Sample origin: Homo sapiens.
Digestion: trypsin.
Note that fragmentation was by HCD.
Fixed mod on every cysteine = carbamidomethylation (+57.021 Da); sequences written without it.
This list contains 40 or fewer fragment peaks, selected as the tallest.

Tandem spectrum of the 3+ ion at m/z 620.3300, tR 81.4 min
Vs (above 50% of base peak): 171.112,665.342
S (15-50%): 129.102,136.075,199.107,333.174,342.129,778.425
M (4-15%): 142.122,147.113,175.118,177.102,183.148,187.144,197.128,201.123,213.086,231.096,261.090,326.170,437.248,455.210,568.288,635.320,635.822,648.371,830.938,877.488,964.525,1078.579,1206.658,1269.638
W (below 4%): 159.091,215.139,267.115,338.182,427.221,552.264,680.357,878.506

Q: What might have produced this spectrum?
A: TPPDEIKNSVLPMVYR
How sure: near certain, 99%

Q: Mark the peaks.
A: 175.118 (y1), 338.182 (y2), 437.248 (y3), 568.288 (y4), 665.342 (y5), 333.174 (y5(2+)), 778.425 (y6), 877.488 (y7), 964.525 (y8), 1078.579 (y9), 1206.658 (y10), 830.938 (y14(2+)), 199.107 (b2), 171.112 (a2), 213.086 (internal PD), 342.129 (internal PDE), 455.210 (internal PDEI), 552.264 (internal PPDEI), 680.357 (internal PPDEIK), 136.075 (Imm-Y)

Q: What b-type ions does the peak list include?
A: b2.

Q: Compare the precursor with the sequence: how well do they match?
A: With a calculated m/z of 620.3292, the error comes to +1.2 ppm.

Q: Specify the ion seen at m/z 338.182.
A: The ion at m/z 338.182 is y2, corresponding to the last 2 residues (YR), charge 1+.

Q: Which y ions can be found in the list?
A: y1, y2, y3, y4, y5, y6, y7, y8, y9, y10 and y14.